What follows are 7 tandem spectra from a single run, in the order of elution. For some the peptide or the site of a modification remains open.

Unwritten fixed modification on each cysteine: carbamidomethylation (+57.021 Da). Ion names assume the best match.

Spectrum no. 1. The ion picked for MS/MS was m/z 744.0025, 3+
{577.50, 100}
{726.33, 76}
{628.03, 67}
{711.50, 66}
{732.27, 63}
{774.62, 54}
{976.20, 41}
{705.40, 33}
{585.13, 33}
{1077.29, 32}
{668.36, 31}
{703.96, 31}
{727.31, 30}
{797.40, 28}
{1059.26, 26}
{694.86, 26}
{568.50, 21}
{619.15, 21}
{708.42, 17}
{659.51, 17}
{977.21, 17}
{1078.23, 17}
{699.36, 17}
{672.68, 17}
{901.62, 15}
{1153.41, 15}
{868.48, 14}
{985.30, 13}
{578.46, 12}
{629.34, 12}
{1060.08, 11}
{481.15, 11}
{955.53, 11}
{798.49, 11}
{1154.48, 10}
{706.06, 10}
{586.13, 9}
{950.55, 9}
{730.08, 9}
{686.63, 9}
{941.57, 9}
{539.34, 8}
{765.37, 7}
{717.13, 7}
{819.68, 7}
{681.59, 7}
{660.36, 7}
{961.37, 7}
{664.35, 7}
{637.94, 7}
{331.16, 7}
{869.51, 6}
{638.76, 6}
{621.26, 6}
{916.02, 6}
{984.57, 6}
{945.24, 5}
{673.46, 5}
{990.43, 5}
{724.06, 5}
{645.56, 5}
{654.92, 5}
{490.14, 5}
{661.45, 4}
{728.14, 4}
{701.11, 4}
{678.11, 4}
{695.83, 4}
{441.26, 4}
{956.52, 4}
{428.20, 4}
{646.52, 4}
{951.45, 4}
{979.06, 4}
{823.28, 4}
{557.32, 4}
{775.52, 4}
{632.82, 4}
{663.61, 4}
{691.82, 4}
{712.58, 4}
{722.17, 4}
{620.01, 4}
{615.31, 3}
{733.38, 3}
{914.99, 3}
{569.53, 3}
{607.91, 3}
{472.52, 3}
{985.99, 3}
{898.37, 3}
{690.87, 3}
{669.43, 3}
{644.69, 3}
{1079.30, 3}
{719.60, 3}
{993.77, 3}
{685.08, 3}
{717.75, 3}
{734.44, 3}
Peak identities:
331.16 y3 +SPK
629.34 y6 +NLA
726.33 y7 +P
797.40 y8 +A
868.48 y9 +A
955.53 y10 +S
1153.41 y12 +PT
577.50 y12^2
628.03 y13^2 +T
774.62 y16^2 +PPV
706.06 y20^3
976.20 b8
1077.29 b9 +T
950.55 b18^2
585.13 b5-H3PO4
1059.26 b9-H2O
490.14 b9-H3PO4^2
632.82 b12-H3PO4^2
672.68 b12-H2O^2
668.36 b13-H3PO4^2
703.96 b14-H3PO4^2
901.62 b18-H3PO4^2
708.42 b13-H2O^2 or y7-H2O
711.50 prec-H3PO4^3
586.13 b5-H3PO4+i
727.31 y7+i
798.49 y8+i
869.51 y9+i
956.52 y10+i
977.21 b8+i
1060.08 b9-H2O+i
1078.23 b9+i
1154.48 y12+i
Best candidate: NHS[Phospho]PS[Phospho]PPVTPTSAAPNLASPK
Match confidence: 98%
Alternatives: none found
PTMs: phosphorylation on S3 and phosphorylation on S5
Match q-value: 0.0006
Source protein: NHS-like protein 1 (Nhsl1, Q8CAF4)
Species: Mus musculus
Observed mass: 2228.986 Da

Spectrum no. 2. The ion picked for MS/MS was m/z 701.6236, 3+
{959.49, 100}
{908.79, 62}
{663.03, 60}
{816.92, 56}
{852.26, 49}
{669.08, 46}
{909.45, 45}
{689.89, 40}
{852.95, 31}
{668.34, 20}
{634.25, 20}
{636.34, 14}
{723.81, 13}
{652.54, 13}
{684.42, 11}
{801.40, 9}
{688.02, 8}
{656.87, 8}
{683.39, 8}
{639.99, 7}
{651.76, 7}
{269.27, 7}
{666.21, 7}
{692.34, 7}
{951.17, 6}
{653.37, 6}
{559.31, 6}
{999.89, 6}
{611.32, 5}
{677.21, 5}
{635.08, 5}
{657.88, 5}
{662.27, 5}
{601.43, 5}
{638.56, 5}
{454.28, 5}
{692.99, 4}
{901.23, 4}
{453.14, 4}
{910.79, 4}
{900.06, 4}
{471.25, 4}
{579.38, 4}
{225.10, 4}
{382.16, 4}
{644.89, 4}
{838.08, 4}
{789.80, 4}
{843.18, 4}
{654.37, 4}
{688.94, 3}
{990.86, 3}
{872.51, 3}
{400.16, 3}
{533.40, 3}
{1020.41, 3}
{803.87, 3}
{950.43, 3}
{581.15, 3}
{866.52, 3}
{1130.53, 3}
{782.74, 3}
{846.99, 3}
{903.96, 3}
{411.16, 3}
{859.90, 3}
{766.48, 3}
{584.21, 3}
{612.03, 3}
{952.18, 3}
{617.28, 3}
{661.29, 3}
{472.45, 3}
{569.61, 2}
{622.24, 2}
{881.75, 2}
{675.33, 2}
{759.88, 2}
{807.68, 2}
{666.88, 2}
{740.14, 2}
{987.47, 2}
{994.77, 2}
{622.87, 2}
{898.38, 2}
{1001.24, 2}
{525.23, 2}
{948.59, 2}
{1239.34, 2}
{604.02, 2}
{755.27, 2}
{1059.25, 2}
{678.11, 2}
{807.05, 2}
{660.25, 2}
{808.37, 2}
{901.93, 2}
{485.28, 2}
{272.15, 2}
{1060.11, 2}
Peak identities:
411.16 y3 +S[Phospho]PK
525.23 y4 +N
766.48 y6 +IQ
1020.41 y8 +S[Phospho]S
579.38 y9^2 +H
622.87 y10^2 +S
723.81 y12^2 +DS
816.92 y13^2 +W
852.26 y14^2 +A
908.79 y15^2 +L
959.49 y16^2 +T
400.16 b4
471.25 b5 +A
636.34 y5-NH3
668.34 y6-H3PO4
669.08 prec-H3PO4^3
Best candidate: NATLAWDSSHS[Phospho]SIQNS[Phospho]PK
Match confidence: 50%
Alternatives: NATLAWDSS[Phospho]HSSIQNS[Phospho]PK [25%]; NATLAWDSSHSS[Phospho]IQNS[Phospho]PK [15%]; NATLAWDS[Phospho]SHSSIQNS[Phospho]PK [10%]
Source protein: ATP-binding cassette sub-family C member 5 (Abcc5, Q9R1X5)
Species: Mus musculus
Observed mass: 2101.849 Da

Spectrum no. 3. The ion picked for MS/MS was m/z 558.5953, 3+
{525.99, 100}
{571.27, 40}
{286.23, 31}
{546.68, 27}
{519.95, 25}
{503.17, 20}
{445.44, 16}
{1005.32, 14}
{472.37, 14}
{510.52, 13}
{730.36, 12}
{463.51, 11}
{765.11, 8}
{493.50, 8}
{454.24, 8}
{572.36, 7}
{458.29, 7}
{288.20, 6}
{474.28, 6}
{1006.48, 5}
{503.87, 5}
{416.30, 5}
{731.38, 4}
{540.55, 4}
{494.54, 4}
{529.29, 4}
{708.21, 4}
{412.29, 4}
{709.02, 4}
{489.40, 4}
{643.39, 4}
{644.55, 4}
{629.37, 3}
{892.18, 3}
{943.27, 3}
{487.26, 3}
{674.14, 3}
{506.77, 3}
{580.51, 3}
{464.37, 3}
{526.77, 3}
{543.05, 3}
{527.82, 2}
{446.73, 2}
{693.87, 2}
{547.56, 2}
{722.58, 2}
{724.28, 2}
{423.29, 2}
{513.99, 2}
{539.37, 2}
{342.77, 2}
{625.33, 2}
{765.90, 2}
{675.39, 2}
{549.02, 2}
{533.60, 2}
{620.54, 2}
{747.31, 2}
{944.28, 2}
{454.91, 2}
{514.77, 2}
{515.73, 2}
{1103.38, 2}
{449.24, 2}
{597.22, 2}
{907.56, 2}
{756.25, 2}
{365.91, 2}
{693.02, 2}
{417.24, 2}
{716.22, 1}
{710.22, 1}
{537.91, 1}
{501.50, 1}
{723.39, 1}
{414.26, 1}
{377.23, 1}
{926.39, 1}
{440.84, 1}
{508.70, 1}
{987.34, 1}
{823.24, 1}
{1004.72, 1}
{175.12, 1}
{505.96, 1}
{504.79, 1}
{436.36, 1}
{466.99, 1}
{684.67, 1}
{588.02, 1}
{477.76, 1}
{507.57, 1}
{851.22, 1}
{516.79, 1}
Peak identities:
288.20 y2 +LR
474.28 y4 +GE
571.27 y5 +P
286.23 y5^2
724.28 y12^2
708.21 b6
412.29 b7^2 +D
629.37 b11^2
693.87 b12^2 +E
510.52 y9-H2O^2
513.99 y10-H3PO4^2
539.37 b5-H3PO4
446.73 b8-H3PO4^2
1005.32 b9-H3PO4
503.17 b9-H3PO4^2
580.51 b11-H3PO4^2
525.99 prec-H3PO4^3
572.36 y5+i
1006.48 b9-H3PO4+i
Best candidate: LLRS[Phospho]SADS[Phospho]LPGELR
Match confidence: 50%
Alternatives: LLRSS[Phospho]ADS[Phospho]LPGELR [45%]
Source protein: Nuclear receptor coactivator 5 (Ncoa5, B7ZC24)
Species: Mus musculus
Observed mass: 1672.764 Da

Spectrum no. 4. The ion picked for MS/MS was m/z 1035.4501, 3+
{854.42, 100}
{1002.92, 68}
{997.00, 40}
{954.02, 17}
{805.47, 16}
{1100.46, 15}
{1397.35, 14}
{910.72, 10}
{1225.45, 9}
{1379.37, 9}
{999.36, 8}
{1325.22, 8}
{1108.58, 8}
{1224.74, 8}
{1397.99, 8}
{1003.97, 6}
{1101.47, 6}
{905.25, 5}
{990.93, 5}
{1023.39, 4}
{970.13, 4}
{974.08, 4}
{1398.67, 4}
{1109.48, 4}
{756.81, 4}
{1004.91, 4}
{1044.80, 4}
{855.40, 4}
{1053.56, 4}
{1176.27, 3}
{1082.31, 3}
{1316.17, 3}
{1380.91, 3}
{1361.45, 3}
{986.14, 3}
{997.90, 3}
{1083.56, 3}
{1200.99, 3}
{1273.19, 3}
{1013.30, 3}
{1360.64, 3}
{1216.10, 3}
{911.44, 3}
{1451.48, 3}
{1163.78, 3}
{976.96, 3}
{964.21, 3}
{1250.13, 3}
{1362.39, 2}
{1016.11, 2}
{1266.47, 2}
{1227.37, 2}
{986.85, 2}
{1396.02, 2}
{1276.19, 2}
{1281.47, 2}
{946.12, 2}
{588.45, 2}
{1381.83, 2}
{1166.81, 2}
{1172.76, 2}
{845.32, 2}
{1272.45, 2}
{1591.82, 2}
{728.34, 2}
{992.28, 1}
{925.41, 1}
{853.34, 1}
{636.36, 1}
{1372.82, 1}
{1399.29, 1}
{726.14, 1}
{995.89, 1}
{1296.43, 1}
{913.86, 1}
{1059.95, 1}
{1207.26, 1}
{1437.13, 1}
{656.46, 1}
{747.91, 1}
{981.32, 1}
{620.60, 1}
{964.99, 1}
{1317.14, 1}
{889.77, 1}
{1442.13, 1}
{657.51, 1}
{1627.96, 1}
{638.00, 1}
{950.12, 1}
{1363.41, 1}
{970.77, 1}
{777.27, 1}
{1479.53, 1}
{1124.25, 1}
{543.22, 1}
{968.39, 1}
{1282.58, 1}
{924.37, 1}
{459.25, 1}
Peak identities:
854.42 y14^2
910.72 y15^2 +L
1053.56 y18^2 +TPS
1225.45 y21^2 +SQQ
1281.47 y22^2 +L
1325.22 y23^2 +S
1360.64 y24^2 +A
1396.02 y25^2 +A
999.36 b10
1100.46 b11 +T
1397.35 b14 +PSL
756.81 y13-H3PO4^2
805.47 y14-H3PO4^2
905.25 y16-H3PO4^2
1108.58 y19-H2O^2
1276.19 y23-H3PO4^2
1266.47 b13-H2O
954.02 y17-H3PO4^2 or y16^2
1101.47 b11+i
Best candidate: ALEAASLSQQTPSLPGS[Phospho]DS[Phospho]EEEEEVGRK
Match confidence: 99%
Alternatives: none found
PTMs: phosphorylation on S17 and phosphorylation on S19
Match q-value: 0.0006
Source protein: Ribosomal RNA-processing protein 8 (Rrp8, Q9DB85)
Species: Mus musculus
Observed mass: 3103.328 Da

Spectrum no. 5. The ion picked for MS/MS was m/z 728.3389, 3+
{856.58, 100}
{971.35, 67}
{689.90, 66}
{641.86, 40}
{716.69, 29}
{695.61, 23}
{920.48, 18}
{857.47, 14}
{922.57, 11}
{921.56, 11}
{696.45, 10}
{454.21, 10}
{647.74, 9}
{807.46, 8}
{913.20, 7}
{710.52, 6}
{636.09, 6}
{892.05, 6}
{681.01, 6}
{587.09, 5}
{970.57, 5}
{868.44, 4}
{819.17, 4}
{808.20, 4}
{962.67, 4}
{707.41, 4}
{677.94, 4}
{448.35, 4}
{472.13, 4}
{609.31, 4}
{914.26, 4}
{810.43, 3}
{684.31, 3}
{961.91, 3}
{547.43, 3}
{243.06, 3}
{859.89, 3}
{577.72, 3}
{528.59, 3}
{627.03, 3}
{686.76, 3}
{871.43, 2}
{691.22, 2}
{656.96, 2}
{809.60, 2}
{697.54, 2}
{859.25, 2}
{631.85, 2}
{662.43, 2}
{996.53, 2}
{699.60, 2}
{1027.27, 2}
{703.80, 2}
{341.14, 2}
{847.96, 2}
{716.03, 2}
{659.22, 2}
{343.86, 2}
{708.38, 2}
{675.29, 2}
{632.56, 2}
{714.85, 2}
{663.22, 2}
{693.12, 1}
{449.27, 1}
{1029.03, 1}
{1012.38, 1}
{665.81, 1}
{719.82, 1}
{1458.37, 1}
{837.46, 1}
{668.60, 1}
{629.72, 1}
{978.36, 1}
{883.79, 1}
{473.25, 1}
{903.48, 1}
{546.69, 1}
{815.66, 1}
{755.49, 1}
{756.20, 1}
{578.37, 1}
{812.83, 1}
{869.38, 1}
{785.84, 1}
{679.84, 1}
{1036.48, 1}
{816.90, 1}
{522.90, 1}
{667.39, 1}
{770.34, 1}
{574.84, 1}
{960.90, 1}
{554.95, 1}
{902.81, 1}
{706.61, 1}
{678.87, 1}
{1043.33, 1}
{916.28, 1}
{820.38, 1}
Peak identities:
448.35 y3 +SWR
547.43 y4 +V
913.20 y7 +T[Phospho]NA
856.58 y14^2
892.05 y15^2 +A
920.48 y16^2 +G
971.35 y17^2 +T
647.74 y17^3
243.06 b2 +LE
472.13 b5 +TGA
636.09 b12^2
868.44 b16^2
681.01 y12-H3PO4^2
807.46 y14-H3PO4^2
871.43 y16-H3PO4^2
961.91 y17-H2O^2
641.86 y17-H2O^3
454.21 b5-H2O
707.41 b7-H2O
587.09 b12-H3PO4^2
627.03 b12-H2O^2
695.61 prec-H3PO4^3
449.27 y3+i
473.25 b5+i
708.38 b7-H2O+i
914.26 y7+i
Best candidate: LETGAPRPPAT[Phospho]VT[Phospho]NAVSWR
Match confidence: 85%
Alternatives: LETGAPRPPAT[Phospho]VTNAVS[Phospho]WR [10%]
PTMs: phosphorylation on T11 and phosphorylation on T13
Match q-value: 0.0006
Source protein: AP-1 complex subunit mu-1 (Ap1m1, P35585)
Species: Mus musculus
Observed mass: 2181.995 Da

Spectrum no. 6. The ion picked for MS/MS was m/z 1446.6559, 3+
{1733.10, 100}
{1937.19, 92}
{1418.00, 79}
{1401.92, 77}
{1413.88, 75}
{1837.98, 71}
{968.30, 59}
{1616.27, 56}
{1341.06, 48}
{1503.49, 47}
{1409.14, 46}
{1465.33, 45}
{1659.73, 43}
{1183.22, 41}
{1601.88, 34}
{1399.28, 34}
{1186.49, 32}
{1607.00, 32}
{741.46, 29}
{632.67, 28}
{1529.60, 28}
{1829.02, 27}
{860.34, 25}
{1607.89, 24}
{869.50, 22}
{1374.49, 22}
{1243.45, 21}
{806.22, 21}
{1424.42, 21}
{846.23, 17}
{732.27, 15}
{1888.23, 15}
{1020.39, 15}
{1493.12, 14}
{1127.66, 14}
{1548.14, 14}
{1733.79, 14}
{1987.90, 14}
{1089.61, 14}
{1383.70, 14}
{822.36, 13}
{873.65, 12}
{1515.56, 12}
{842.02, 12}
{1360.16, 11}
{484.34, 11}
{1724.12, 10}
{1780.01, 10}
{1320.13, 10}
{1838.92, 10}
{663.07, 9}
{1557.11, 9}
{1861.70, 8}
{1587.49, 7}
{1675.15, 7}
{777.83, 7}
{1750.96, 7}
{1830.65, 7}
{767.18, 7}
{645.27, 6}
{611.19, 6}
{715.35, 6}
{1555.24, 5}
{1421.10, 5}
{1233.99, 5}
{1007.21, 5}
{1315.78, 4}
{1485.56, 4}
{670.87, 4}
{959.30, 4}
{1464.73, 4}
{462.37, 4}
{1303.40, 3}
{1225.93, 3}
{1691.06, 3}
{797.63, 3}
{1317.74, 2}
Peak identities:
611.19 y5
741.46 y12^2
846.23 y14^2 +PL
1320.13 y24^2
1418.00 y26^2 +PV
1616.27 y30^2
1659.73 y31^2 +S
1733.10 y32^2 +F
1225.93 y34^3 +PL
1937.19 y36^2 +PT
1341.06 y37^3 +F
663.07 b6
873.65 b8 +PL
1020.39 b9 +F
1374.49 b13
1987.90 b19
767.18 y7-H3PO4
1383.70 y12-H3PO4
869.50 y16-H3PO4^2
645.27 b6-H2O
1089.61 b10-H2O
732.27 a7 or y12-H2O^2
1413.88 prec-H3PO4^3
Best candidate: TSEFPTPLFSGPLEPVACGSVISEGSPLTEQEESS[Phospho]PSHDR
Match confidence: 55%
Alternatives: TSEFPTPLFSGPLEPVACGSVISEGS[Phospho]PLTEQEESSPSHDR [10%]; TSEFPTPLFSGPLEPVACGSVISEGSPLTEQEES[Phospho]SPSHDR [10%]
Observed mass: 4336.946 Da

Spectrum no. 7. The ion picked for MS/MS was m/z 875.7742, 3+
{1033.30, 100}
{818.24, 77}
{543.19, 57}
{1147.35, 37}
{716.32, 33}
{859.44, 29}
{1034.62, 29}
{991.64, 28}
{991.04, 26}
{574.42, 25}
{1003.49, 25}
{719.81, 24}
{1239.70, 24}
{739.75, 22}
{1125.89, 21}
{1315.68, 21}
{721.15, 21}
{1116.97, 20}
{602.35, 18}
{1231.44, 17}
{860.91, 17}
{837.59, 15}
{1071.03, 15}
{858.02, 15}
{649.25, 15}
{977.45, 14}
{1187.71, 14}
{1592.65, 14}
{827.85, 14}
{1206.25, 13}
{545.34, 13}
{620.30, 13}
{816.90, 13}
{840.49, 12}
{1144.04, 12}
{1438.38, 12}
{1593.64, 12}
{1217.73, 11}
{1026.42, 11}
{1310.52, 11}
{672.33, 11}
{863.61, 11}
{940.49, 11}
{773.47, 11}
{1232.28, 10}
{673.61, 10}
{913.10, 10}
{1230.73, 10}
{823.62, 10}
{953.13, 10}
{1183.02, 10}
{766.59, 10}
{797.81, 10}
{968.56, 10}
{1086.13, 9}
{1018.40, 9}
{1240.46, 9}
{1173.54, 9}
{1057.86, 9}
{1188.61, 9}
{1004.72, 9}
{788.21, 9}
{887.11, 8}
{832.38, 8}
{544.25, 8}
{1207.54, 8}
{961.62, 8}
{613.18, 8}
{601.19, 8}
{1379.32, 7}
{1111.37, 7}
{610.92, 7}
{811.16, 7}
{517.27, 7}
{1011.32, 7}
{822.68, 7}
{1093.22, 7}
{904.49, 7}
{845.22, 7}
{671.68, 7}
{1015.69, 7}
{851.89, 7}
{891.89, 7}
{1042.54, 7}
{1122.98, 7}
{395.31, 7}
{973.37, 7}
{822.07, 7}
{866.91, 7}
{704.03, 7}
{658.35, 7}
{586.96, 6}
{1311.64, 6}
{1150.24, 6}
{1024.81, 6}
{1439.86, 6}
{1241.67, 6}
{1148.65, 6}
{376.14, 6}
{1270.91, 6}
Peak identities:
543.19 y4
672.33 y5 +E
773.47 y6 +T
1033.30 y8 +PY
517.27 y8^2
1147.35 y9 +N
1310.52 y10 +Y
1438.38 y11 +Q
719.81 y11^2
818.24 y13^2 +PV
953.13 y16^2 +GVN
1003.49 y17^2 +T
1125.89 y19^2 +PF
376.14 b3 +VFE
620.30 b5 +PF
721.15 b6 +T
1315.68 b12
658.35 b12^2
739.75 b13^2 +Y
1592.65 b14 +N
845.22 b15^2 +P
977.45 b17^2 +YT
973.37 b9-H2O
649.25 b12-H2O^2
544.25 y4+i
1311.64 y10+i
1593.64 b14+i
Best candidate: VFEPFTGVNPVQYNPYTEPLWK
Match confidence: 99%
Alternatives: none found
PTMs: none
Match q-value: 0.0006
Source protein: Cytoplasmic dynein 2 heavy chain 1 (Dync2h1, Q45VK7)
Species: Mus musculus
Observed mass: 2624.301 Da

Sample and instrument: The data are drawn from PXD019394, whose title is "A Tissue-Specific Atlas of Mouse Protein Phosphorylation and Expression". Taxon: Mus musculus. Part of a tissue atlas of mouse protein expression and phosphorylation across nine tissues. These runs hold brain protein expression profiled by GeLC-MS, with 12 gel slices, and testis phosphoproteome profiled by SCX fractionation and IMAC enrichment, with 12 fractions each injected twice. Sample conditions: run type: fraction series; material: testis; extract: phosphopeptides, SCX-IMAC enrichment; fraction: 5. Proteins were subjected to digestion with trypsin. Instrument = LTQ Orbitrap; fragmentation = CID. MS2 resolution: low (0.5 m/z tolerance).